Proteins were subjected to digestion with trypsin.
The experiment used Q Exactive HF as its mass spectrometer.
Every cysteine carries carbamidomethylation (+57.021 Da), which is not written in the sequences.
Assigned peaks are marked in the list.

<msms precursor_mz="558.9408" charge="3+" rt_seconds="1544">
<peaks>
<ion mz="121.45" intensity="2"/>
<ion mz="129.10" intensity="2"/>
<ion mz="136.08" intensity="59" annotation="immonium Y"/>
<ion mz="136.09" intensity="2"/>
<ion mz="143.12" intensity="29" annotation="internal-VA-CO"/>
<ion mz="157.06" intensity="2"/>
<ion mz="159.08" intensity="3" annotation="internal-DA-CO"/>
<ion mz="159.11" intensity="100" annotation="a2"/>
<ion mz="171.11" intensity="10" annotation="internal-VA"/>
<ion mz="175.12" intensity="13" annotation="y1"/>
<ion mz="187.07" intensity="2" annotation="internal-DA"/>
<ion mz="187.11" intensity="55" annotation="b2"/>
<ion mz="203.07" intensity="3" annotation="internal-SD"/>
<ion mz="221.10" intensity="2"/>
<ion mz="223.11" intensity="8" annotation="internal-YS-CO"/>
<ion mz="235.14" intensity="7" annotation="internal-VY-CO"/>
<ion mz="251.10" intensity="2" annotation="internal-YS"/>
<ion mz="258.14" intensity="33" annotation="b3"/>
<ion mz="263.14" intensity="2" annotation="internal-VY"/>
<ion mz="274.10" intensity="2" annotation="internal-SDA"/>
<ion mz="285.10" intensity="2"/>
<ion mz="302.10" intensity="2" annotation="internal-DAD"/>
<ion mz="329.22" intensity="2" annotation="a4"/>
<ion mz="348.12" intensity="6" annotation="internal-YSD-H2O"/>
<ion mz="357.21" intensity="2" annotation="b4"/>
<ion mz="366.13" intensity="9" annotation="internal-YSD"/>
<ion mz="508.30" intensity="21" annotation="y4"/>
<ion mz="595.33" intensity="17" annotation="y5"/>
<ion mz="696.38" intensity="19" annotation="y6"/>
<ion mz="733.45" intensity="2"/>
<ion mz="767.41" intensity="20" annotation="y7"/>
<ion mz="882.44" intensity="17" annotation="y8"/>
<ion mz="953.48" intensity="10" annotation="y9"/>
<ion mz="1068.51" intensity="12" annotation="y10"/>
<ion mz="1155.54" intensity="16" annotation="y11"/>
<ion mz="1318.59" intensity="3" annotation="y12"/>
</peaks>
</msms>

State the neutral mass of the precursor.
Taking the proton mass 1.00728 off the m/z and then multiplying by 3 gives 1673.801 Da.

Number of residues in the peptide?
Length: 16 residues.

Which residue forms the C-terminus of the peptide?
Arginine [R].

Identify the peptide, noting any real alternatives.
{"SVAVYSDADATSPHVR": "99%"}